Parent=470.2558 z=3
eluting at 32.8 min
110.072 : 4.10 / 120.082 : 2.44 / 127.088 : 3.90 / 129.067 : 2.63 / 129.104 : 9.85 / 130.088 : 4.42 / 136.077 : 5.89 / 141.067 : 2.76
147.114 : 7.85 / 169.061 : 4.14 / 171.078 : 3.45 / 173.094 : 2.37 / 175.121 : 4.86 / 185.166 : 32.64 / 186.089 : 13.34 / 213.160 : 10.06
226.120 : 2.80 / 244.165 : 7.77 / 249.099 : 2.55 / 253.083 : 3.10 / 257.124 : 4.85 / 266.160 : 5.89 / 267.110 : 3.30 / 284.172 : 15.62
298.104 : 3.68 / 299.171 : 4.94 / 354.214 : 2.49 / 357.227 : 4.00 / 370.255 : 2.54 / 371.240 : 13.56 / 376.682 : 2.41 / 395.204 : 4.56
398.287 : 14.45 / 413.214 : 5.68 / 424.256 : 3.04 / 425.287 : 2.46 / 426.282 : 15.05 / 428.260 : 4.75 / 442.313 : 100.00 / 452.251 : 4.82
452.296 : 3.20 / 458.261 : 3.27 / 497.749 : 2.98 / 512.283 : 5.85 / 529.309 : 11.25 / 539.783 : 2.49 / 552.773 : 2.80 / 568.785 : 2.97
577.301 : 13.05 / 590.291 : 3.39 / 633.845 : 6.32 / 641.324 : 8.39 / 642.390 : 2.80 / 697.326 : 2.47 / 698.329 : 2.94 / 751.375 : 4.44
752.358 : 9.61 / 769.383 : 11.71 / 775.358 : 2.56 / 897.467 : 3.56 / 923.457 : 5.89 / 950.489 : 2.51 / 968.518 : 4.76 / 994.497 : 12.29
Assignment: [Carbamyl]-VLGQAKQEVEHK (99%)
PTMs: carbamylation on the N-terminus
Formula: C60H101N19O20
Calculated monoisotopic mass: 1407.7470 Da
Precursor error: -1.0 ppm
Matched intensity: 29%
Backbone bonds with an ion: 9 of 11
Taxon: Homo sapiens
Measured neutral mass: 1407.746 Da
Order taken from the database: G3-Q4, E8-V9
Interpreted peaks:
110.072 : 4.10 H immonium / 120.082 : 2.44 unassigned / 127.088 : 3.90 unassigned / 129.067 : 2.63 unassigned / 129.104 : 9.85 y1-18 / 130.088 : 4.42 y1-17 / 136.077 : 5.89 unassigned / 141.067 : 2.76 unassigned
147.114 : 7.85 y1 / 169.061 : 4.14 unassigned / 171.078 : 3.45 unassigned / 173.094 : 2.37 unassigned / 175.121 : 4.86 unassigned / 185.166 : 32.64 unassigned / 186.089 : 13.34 unassigned / 213.160 : 10.06 unassigned
226.120 : 2.80 unassigned / 244.165 : 7.77 unassigned / 249.099 : 2.55 unassigned / 253.083 : 3.10 unassigned / 257.124 : 4.85 internal GQA / 266.160 : 5.89 y2-18 / 267.110 : 3.30 unassigned / 284.172 : 15.62 y2
298.104 : 3.68 unassigned / 299.171 : 4.94 internal LGQ / 354.214 : 2.49 unassigned / 357.227 : 4.00 unassigned / 370.255 : 2.54 unassigned / 371.240 : 13.56 unassigned / 376.682 : 2.41 y6-17(2+) / 395.204 : 4.56 y3-18
398.287 : 14.45 unassigned / 413.214 : 5.68 y3 / 424.256 : 3.04 unassigned / 425.287 : 2.46 unassigned / 426.282 : 15.05 unassigned / 428.260 : 4.75 unassigned / 442.313 : 100.00 unassigned / 452.251 : 4.82 unassigned
452.296 : 3.20 unassigned / 458.261 : 3.27 unassigned / 497.749 : 2.98 unassigned / 512.283 : 5.85 b5 / 529.309 : 11.25 unassigned / 539.783 : 2.49 y9-18(2+) / 552.773 : 2.80 unassigned / 568.785 : 2.97 y10-17(2+)
577.301 : 13.05 y10(2+) / 590.291 : 3.39 unassigned / 633.845 : 6.32 y11(2+) / 641.324 : 8.39 y5 / 642.390 : 2.80 unassigned / 697.326 : 2.47 unassigned / 698.329 : 2.94 unassigned / 751.375 : 4.44 y6-18
752.358 : 9.61 y6-17 / 769.383 : 11.71 y6 / 775.358 : 2.56 unassigned / 897.467 : 3.56 unassigned / 923.457 : 5.89 unassigned / 950.489 : 2.51 unassigned / 968.518 : 4.76 y8 / 994.497 : 12.29 unassigned

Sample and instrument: Derived from Homo sapiens. Sample conditions: clinical group: histologically normal; time: adult; material: urinary bladder; extract: SDS-PAGE gel protein fractionation; method: gel fractionation, LTQ Orbitrap Elite; fraction: 09. Cleavage enzyme: trypsin. Spectra were acquired by HCD fragmentation.